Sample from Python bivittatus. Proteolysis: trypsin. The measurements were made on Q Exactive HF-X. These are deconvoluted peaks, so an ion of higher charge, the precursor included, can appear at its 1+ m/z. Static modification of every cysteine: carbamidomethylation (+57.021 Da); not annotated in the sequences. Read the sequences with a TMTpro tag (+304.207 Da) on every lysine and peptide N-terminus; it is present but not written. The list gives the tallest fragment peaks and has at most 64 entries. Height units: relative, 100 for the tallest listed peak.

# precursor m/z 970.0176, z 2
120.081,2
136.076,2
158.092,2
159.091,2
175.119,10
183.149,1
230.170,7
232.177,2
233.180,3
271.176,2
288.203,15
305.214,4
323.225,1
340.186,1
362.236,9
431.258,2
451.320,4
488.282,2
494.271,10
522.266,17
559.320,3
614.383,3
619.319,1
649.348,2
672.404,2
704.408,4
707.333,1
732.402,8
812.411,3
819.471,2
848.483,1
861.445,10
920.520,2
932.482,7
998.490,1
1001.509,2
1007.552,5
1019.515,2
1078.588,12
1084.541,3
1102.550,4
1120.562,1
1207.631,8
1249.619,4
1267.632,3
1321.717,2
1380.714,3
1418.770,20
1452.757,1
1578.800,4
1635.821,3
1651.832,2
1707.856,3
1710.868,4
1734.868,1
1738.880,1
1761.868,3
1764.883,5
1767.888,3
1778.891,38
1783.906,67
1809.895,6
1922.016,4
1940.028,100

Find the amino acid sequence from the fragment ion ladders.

The precursor sits at m/z 970.0176 with charge 2+, so the neutral mass is 1938.021 Da.

With water plus a proton (19.018) as the starting point, the y ladder from the C-terminus reads:
y1 175.119: +156.101 = R
y2 288.203: +113.084 = L/I
y4 488.282: +200.079 = a gap consistent with A + E
y5 559.320: +71.038 = A
y6 672.404: +113.084 = L/I
y7 819.471: +147.067 = F
y8 920.520: +101.049 = T
y9 1007.552: +87.032 = S
y10 1078.588: +71.036 = A
y11 1207.631: +129.043 = E
From the final y ion to the whole peptide (MH+): 731.40 = a gap of unknown composition

b-ion ladder, read starting at the N-terminus, from a single proton (1.007):
b1 362.236: +361.229 = G with the terminal +304.21
b2 522.266: +160.030 = C(+57.02)
b3 619.319: +97.053 = P
b4 732.402: +113.083 = L/I
b5 861.445: +129.043 = E
b6 932.482: +71.037 = A
b7 1019.515: +87.033 = S
b8 1120.562: +101.047 = T
b9 1267.632: +147.070 = F
b10 1380.714: +113.082 = L/I
b(n) 1651.832: +271.118 = a gap consistent with D + R
Step from the final b ion to the whole peptide (MH+ - H2O): 269.19 = a gap consistent with L/I + R

From these steps alone: GCPLEASTFLA[200.079 Da]LR. Leu and Ile weigh the same, so both are written L.

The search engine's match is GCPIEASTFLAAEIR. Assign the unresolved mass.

The gap of 200.079 is AE, calculated 200.080.
Peptide mass: 1938.021 Da (calculated).

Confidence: 0.99
Peak labels: 175.119 is y1 | 288.203 is y2 | 488.282 is y4 | 559.320 is y5 | 672.404 is y6 | 819.471 is y7 | 920.520 is y8 | 1007.552 is y9 | 1078.588 is y10 | 1207.631 is y11 | 362.236 is b1 | 522.266 is b2 | 619.319 is b3 | 732.402 is b4 | 861.445 is b5 | 932.482 is b6 | 1019.515 is b7 | 1120.562 is b8 | 1267.632 is b9 | 1380.714 is b10 | 1651.832 is b13 | 158.092 is y1-NH3 | 271.176 is y2-NH3 | 1001.509 is b7-H2O | 1102.550 is b8-H2O | 1249.619 is b9-H2O | 494.271 is a2 | 704.408 is a4 | 340.186 is int(PIE) | 120.081 is immonium F | 305.214 is intact tag